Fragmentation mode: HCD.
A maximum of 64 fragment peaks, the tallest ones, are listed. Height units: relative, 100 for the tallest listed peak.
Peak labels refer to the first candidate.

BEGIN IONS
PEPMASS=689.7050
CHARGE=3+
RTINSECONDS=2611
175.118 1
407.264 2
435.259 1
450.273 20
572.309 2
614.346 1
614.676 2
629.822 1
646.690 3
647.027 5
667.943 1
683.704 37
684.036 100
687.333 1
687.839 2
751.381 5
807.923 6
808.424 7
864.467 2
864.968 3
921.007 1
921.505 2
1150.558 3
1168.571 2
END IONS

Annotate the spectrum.
y1 = 175.118, y7(2+) = 450.273, y9(2+) = 572.309, y10(2+) = 629.822, y11(2+) = 687.333, y12(2+) = 751.381, y13(2+) = 807.923, y14(2+) = 864.467, y15(2+) = 921.007, y16(3+) = 646.690, b10 = 1168.571, b4-18 = 435.259, b10-18 = 1150.558, parent-18(3+) = 683.704, parent-17(3+) = 684.036, y16(3+) iso1 = 647.027, y11(2+) iso1 = 687.839, y13(2+) iso1 = 808.424, y14(2+) iso1 = 864.968, y15(2+) iso1 = 921.505

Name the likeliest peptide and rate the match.
EPLIIKDDEDVRENIIR
Estimated probability: 99%